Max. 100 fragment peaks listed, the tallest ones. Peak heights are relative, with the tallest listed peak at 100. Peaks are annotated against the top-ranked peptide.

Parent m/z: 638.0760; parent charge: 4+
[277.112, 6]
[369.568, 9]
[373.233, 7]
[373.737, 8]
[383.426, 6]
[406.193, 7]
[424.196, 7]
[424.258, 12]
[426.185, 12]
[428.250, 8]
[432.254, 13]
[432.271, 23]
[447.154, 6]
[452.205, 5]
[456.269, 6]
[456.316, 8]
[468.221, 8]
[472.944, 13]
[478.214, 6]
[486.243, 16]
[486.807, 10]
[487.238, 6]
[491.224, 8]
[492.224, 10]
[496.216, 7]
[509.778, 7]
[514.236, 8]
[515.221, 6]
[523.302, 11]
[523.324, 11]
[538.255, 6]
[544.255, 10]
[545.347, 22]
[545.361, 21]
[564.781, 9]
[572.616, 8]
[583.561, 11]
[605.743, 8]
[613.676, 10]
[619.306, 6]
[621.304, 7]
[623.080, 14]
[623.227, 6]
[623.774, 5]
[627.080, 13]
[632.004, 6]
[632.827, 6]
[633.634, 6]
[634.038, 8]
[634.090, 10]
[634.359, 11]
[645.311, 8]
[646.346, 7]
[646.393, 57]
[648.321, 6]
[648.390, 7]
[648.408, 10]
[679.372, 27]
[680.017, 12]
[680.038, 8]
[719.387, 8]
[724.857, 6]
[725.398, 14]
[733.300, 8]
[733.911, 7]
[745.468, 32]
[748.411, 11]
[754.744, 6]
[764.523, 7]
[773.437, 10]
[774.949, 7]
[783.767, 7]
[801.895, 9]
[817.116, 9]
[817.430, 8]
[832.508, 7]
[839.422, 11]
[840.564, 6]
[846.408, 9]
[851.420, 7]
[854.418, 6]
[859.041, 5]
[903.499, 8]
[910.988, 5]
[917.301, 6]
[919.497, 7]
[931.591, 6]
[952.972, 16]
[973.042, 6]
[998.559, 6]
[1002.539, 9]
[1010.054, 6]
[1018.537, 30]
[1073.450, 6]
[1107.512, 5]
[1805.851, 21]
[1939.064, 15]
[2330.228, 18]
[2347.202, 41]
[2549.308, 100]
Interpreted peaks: y6²⁺ 373.233; int. IKDA 428.250; y3 432.254; y12³⁺ 472.944; b5-H2O 496.216; y4 545.347; y5 646.393; y17³⁺ 679.372; y6 745.468; y13²⁺ 773.437; y15-NH3²⁺ 910.988; y15²⁺ 919.497; y17²⁺ 1018.537; y20 2347.202; p 2549.308
Best candidate: TTSSHPTYEEMIKDAIVTLKER, 90%
Modified residues: none; Molecular formula: C110H181N29O38S; Monoisotopic mass: 2548.2843 Da; Explained intensity: 34%; Backbone bonds with an ion: 9 of 21; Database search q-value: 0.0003; Neutral mass: 2548.275 Da; Order not fixed by the main ion series: S3-H5, P6-T7, Y8-E9, M11-I16, K20-R22

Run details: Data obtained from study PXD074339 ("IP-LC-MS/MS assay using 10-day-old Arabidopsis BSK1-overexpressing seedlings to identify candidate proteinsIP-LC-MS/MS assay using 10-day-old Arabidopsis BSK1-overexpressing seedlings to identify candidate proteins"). Taxon: Arabidopsis thaliana. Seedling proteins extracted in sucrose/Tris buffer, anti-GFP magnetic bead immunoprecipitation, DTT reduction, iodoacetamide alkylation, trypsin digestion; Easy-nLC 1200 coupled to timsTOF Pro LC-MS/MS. Experimental condition: material: seedlings; time: 10 days; extract: anti-GFP immunoprecipitation. Proteins were digested with trypsin. Instrument = timsTOF Pro; fragmentation = CID.